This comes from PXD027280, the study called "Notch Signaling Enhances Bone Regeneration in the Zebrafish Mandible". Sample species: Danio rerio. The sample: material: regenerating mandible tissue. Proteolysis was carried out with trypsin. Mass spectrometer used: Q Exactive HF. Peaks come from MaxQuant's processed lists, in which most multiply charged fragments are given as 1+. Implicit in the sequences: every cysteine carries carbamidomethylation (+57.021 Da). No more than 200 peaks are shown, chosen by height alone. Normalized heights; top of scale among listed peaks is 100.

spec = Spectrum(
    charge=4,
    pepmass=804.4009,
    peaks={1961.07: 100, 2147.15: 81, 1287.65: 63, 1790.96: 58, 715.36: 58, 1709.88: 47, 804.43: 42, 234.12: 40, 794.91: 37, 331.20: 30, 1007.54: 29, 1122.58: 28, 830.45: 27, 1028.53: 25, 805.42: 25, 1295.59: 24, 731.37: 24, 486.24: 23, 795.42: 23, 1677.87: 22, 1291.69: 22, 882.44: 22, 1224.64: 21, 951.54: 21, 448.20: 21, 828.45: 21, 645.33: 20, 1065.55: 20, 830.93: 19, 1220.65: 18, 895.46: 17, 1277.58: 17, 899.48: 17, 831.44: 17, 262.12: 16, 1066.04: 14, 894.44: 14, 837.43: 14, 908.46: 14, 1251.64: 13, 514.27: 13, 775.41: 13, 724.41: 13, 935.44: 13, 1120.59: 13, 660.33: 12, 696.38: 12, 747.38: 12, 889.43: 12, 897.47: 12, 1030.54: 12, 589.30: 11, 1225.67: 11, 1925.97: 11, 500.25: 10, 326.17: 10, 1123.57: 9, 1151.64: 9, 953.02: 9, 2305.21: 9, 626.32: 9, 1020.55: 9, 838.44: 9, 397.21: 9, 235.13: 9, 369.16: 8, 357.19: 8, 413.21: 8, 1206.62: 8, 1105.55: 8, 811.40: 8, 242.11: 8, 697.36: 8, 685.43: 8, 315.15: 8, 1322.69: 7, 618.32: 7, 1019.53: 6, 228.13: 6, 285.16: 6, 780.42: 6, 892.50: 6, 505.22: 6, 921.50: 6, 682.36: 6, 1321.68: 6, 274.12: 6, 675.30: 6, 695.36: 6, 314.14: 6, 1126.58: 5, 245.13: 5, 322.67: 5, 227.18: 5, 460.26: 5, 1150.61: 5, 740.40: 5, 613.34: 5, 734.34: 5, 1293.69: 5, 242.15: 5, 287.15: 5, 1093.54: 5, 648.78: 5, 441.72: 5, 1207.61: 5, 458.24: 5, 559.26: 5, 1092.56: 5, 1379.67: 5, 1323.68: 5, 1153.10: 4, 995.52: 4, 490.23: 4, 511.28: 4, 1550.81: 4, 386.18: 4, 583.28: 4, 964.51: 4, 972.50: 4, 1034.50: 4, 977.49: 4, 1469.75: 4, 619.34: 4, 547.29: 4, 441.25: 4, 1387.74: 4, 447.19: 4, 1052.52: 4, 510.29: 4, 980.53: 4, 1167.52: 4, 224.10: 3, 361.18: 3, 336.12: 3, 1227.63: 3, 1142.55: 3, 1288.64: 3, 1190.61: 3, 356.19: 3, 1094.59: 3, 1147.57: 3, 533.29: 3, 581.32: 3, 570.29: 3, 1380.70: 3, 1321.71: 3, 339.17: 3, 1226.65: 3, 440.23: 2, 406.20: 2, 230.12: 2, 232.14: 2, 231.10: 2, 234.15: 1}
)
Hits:
* ICGLDPNTTLGFYFEVVNQHNAPIPQGGR: 0.60
Ion assignments: 232.14 -> y2; 274.12 -> b2; 514.27 -> y5; 559.26 -> b5; 724.41 -> y7; 1028.53 -> y18-17^2; 1034.50 -> y28^3; 1065.55 -> y19^2; 1142.55 -> b11; 1387.74 -> y13; 1469.75 -> y14-17; 1925.97 -> y17